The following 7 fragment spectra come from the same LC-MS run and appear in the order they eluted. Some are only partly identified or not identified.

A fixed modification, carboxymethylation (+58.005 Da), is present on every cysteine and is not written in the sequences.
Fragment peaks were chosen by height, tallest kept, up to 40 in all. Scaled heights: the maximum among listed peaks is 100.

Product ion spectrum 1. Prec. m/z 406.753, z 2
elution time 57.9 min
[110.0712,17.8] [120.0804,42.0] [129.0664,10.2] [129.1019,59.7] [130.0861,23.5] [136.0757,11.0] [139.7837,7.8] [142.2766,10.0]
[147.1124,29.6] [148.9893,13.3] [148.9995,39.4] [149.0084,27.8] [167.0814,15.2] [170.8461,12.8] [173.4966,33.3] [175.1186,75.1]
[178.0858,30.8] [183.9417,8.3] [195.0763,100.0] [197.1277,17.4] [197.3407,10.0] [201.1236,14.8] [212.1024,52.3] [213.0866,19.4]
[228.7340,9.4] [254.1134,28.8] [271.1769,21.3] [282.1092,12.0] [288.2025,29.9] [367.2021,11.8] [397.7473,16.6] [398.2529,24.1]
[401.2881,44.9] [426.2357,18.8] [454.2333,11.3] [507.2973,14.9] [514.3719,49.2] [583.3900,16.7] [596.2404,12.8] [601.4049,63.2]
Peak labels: 175.1186 = y_1; 288.2025 = y_2; 601.4049 = y_5; 212.1024 = b_2; 426.2357 = b_4; 271.1769 = y_2-NH3; 583.3900 = y_5-H2O; 195.0763 = b_2-NH3; 397.7473 = parent-H2O(2+)
Best candidate: NPITVIR (confidence 30%)

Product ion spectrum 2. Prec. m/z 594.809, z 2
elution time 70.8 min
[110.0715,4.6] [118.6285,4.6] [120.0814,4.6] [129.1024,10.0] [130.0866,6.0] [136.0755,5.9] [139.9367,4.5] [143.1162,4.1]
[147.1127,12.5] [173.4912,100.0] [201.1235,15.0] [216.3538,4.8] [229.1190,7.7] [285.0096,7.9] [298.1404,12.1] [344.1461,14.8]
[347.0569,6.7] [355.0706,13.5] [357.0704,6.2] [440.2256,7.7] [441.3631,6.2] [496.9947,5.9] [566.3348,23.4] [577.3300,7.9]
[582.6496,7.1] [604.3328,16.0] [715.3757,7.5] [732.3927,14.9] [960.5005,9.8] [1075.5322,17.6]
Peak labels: 147.1127 = y_1; 960.5005 = y_8; 1075.5322 = y_9; 229.1190 = b_2; 344.1461 = b_3; 129.1024 = y_1-H2O; 130.0866 = y_1-NH3; 201.1235 = a_2
Best candidate: IDDAELKQEK (confidence 85%)
Elemental formula: C50H85N13O20

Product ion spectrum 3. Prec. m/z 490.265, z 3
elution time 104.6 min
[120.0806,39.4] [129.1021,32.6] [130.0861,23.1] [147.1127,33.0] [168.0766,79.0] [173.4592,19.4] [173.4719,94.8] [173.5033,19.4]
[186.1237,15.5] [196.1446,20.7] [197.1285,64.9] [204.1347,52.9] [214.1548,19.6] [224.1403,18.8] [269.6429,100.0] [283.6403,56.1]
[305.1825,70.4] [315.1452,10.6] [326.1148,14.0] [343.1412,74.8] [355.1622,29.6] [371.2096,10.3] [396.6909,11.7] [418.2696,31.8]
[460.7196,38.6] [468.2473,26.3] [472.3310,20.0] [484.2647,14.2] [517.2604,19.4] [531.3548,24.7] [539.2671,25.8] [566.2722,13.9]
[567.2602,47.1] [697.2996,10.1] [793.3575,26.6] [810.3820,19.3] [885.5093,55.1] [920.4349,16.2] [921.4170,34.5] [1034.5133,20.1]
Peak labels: -
Best candidate: not identified

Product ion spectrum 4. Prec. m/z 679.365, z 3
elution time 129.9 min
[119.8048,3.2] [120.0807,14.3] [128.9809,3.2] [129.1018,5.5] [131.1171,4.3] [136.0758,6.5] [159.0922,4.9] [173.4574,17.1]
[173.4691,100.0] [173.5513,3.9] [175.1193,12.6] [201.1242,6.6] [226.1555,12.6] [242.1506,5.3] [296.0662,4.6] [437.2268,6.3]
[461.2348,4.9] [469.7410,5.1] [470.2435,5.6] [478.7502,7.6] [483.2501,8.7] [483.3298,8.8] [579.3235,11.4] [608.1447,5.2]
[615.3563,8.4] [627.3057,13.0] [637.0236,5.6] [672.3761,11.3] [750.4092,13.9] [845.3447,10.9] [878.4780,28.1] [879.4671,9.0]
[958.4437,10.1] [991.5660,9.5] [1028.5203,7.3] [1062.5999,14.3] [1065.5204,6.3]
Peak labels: -
Best candidate: not identified

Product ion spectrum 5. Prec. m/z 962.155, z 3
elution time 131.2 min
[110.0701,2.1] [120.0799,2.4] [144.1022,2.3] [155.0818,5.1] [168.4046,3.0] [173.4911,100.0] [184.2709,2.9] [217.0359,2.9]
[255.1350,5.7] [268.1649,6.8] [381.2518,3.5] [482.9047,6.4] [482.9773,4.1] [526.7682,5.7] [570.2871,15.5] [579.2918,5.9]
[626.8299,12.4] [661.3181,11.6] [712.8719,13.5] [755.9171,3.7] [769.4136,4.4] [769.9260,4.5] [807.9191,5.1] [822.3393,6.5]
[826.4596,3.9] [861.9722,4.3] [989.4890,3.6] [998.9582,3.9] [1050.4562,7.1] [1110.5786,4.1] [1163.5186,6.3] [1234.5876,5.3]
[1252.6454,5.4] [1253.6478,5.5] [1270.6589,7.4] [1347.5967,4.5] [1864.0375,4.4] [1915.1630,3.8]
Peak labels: 661.3181 = y_6; 822.3393 = y_7; 1050.4562 = y_9; 1163.5186 = y_10; 807.9191 = y_15(2+); 579.2918 = b_12(2+); 1270.6589 = b_13; 712.8719 = b_15(2+); 769.4136 = b_16(2+); 526.7682 = b_11-H2O(2+); 570.2871 = b_12-H2O(2+); 1252.6454 = b_13-H2O; 1253.6478 = b_13-NH3; 626.8299 = b_13-H2O(2+); 268.1649 = internal-IPG; 381.2518 = internal-IPGI; 110.0701 = immonium H
Best candidate: [-17.0265]-QVASHVGLHSASIPGILALDLCPSDTNK (confidence 90%)
Elemental formula: C125H202N34O42S

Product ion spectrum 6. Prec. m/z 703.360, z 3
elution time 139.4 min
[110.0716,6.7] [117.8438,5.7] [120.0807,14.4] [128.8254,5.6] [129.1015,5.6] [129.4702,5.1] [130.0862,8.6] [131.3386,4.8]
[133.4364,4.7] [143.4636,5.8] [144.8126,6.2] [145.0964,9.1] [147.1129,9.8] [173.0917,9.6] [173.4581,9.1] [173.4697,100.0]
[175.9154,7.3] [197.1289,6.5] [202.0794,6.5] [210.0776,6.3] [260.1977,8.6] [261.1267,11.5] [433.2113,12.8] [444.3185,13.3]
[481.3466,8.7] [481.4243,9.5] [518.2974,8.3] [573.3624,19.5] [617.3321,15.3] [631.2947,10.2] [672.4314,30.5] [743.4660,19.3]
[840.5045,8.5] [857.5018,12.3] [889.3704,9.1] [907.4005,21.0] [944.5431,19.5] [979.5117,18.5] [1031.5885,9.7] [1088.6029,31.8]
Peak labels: 147.1129 = y_1; 260.1977 = y_2; 444.3185 = y_4; 573.3624 = y_5; 672.4314 = y_6; 743.4660 = y_7; 857.5018 = y_8; 944.5431 = y_9; 1031.5885 = y_10; 1088.6029 = y_11; 173.0917 = b_2; 433.2113 = b_4; 617.3321 = b_6; 907.4005 = b_8; 129.1015 = y_1-H2O; 130.0862 = y_1-NH3; 889.3704 = b_8-H2O; 145.0964 = a_2; 261.1267 = internal-LM[+15.9949]
Best candidate: TALM[+15.9949]LACEIGSSNAVEALIK (confidence 99%)
Elemental formula: C89H154N22O32S2

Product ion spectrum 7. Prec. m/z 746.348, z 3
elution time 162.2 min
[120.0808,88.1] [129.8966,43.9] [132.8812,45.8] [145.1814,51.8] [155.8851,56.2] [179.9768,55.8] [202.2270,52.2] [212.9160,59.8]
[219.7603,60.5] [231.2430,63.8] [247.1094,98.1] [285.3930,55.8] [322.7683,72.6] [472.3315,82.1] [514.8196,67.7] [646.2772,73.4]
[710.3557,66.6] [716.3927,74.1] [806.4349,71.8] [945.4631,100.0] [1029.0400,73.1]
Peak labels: 472.3315 = y_4; 716.3927 = y_6; 945.4631 = y_8; 646.2772 = b_5; 247.1094 = a_2; 120.0808 = immonium F
Best candidate: CLEELVFGDVENDEDALLR (confidence 60%)

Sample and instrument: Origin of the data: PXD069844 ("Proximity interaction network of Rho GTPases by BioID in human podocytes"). Species: Homo sapiens. The sample: material: immortalized podocytes, streptavidin pulldown. The protease used was trypsin. Source instrument: Orbitrap Fusion.